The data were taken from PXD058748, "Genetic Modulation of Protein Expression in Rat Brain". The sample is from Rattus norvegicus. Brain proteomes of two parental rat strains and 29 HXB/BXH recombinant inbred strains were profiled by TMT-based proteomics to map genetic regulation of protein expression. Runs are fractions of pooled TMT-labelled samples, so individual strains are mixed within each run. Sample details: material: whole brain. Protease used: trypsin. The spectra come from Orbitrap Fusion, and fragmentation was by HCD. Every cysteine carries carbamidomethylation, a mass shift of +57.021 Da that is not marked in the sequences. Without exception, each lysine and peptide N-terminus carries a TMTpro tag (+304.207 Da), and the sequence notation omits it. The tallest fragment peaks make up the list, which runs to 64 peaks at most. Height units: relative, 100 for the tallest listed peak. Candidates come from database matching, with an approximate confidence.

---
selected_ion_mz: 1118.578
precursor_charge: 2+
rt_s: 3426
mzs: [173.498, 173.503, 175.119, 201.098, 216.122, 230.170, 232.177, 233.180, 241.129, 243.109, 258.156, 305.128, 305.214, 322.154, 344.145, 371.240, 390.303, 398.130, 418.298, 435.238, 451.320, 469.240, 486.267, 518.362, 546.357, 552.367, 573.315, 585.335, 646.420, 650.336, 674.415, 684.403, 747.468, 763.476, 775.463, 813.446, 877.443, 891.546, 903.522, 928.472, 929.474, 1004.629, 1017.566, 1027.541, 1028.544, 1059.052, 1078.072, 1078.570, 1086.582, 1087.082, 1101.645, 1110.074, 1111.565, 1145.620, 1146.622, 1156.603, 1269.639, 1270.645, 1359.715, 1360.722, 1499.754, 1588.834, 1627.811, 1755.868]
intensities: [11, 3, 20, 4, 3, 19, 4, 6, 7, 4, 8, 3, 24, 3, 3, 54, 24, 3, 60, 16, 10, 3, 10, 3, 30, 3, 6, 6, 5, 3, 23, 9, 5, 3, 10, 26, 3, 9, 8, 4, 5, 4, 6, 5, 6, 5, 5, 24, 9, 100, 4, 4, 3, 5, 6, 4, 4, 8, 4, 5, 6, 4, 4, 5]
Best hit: LQQTQNQVDEVVDIM[Oxidation]R
Est. probability: 99%
Close rivals: n/a
Calculated monoisotopic mass: 2235.1490 Da
Matched intensity: 59%
Organism: Rattus norvegicus
Stretches of unproven order: V8-D9, E10-D13
Labelled peaks:
mz,ion
418.298,b1
371.240,y3-CH4SO
546.357,b2
813.446,y7-CH4SO
305.214,whole tag
390.303,a1
674.415,b3
175.119,y1
435.238,y3
775.463,b4
486.267,y4-CH4SO
1086.582,parent-CH4SO++
684.403,y6-CH4SO
258.156,y2-CH4SO
903.522,b5
1017.566,b6
585.335,y5-CH4SO
1028.544,y9-CH4SO iso1
1146.622,b7 iso1
1145.620,b7
1027.541,y9-CH4SO
1360.722,b9 iso1
646.420,a3
747.468,a4
1269.639,y11-CH4SO
1359.715,b9
928.472,y8-CH4SO
1110.074,parent-NH3++
877.443,y7
344.145,int VDE
322.154,y2
305.128,y2-NH3
518.362,a2